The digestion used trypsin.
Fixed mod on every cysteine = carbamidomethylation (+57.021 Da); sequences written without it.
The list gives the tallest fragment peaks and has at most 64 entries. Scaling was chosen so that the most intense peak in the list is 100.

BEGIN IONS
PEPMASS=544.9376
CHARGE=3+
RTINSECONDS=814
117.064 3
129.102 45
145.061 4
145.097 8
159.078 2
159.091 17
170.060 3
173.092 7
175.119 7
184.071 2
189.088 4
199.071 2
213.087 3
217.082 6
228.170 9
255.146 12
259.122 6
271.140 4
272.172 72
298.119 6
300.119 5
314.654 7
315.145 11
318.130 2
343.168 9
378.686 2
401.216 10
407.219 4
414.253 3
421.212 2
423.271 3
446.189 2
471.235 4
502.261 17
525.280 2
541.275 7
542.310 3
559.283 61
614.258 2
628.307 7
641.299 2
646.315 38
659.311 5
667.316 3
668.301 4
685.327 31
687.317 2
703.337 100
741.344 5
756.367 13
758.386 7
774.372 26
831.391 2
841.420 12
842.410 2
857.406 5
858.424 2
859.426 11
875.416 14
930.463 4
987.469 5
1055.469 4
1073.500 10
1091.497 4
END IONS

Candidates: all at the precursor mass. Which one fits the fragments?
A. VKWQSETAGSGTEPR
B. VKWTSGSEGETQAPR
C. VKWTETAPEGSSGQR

Selected: A, VKWQSETAGSGTEPR. b and y ions matched to peaks: 16 for A, 6 for B and 3 for C.

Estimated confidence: very likely, 95%
Interpreted peaks: 703.337: y7; 272.172: y2; 559.283: y5; 646.315: y6; 685.327: y7-H2O; 774.372: y8; 502.261: y4; 159.091: W immonium; 875.416: y9; 756.367: y8-H2O; 255.146: y2-NH3; 841.420: b7-H2O; 315.145: y6-NH3²⁺; 859.426: b7; 401.216: y3; 228.170: b2; 343.168: y7-H2O²⁺; 145.097: internal-TA-CO; 314.654: y6-H2O²⁺; 173.092: internal-TA; 758.386: b6; 541.275: y5-H2O; 628.307: y6-H2O; 175.119: y1; 217.082: internal-SE; 857.406: y9-H2O; 300.119: internal-SET-H2O; 145.061: internal-GS; 1091.497: y11; 271.140: y5-H2O²⁺; 930.463: b8; 189.088: internal-SE-CO; 414.253: b3; 542.310: b4; 117.064: internal-GS-CO; 199.071: internal-SE-H2O; 159.078: internal-GT; 378.686: y8-H2O²⁺; 842.410: b7-NH3; 525.280: b4-NH3; 318.130: internal-SET; 446.189: internal-QSET; 421.212: b7-H2O²⁺